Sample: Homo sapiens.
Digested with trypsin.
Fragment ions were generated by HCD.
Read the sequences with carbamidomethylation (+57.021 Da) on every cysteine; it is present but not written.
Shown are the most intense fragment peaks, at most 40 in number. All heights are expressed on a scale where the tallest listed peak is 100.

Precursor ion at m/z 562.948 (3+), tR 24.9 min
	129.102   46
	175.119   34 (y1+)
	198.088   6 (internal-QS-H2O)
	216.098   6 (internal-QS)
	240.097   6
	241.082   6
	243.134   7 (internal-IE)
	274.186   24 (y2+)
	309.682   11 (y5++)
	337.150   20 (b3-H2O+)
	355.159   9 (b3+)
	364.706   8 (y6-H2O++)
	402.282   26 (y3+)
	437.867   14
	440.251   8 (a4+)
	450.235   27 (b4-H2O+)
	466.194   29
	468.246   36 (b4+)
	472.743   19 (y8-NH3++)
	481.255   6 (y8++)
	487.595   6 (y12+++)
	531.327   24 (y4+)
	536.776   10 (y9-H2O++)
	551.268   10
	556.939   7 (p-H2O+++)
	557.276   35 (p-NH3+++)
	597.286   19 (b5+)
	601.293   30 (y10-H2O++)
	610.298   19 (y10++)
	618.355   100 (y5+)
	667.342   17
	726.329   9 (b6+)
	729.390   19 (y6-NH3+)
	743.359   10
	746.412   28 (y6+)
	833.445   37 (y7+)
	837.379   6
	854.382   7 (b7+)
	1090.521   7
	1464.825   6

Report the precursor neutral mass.
1685.822 Da; that is (m/z − 1.00728) times 3.

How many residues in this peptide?
14 amino acid residues.

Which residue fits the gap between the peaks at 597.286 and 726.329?
For a gap of 129.043, the match is glutamate (E), with residue mass 129.043.

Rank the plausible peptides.
1. (-17.03)-QDKIEEQSQSEKVR [secure]